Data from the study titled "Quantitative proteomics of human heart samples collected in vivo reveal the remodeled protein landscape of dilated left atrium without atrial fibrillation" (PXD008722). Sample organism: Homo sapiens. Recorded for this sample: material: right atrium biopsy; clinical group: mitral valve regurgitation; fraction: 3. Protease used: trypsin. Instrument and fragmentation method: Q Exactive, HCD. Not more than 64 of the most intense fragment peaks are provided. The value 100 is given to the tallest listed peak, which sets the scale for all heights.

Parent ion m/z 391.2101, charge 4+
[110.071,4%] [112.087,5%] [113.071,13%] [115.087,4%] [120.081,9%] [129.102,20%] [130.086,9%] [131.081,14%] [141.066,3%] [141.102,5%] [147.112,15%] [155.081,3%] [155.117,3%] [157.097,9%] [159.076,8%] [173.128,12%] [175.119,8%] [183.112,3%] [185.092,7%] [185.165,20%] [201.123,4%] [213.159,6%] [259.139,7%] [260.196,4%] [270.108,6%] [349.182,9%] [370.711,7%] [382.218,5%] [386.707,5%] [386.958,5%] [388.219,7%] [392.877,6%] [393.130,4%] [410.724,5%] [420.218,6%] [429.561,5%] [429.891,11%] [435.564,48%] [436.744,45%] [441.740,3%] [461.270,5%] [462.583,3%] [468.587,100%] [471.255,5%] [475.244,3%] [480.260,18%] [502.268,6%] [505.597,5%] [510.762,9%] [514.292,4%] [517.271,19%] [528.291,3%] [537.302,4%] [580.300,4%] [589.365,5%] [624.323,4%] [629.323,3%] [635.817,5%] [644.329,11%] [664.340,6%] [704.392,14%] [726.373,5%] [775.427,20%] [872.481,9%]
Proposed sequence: GTVQRAERFPASSR
Match confidence: 99%
Competing matches: nothing close
Elemental formula: C65H108N24O21; Explained intensity: 49%; Cleavages seen: 12 of 13; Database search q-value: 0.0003; Protein match: LIM domain-binding protein 3 (LDB3, O75112); Position in protein: 534-547; Protein's organism: Homo sapiens; Order not fixed by the main ion series: none
Explained peaks:
* 112.09 = immonium R-NH3
* 120.08 = immonium F
* 131.08 = a2+
* 141.07 = b2-H2O+
* 159.08 = b2+
* 173.13 = internal TV-CO
* 175.12 = y1+
* 183.11 = internal TV-H2O
* 201.12 = internal TV
* 259.14 = y5++
* 349.18 = y3+
* 386.71 = p-H2O++++
* 386.96 = p-H2O++++ iso1
* 392.88 = y10+++
* 410.72 = y7++
* 420.22 = y4+
* 435.56 = y11+++
* 468.59 = y12+++
* 475.24 = y8++
* 502.27 = y13+++
* 510.76 = y9++
* 517.27 = y5+
* 580.30 = y10-NH3++
* 644.33 = y11-NH3++
* 664.34 = y6+
Probably co-isolated: VLSPADKTNVK [z=3] - y1+ 147.11, b2+ 213.16, y4+ 461.27, y5+ 589.37, y6+ 704.39, y7+ 775.43, y8+ 872.48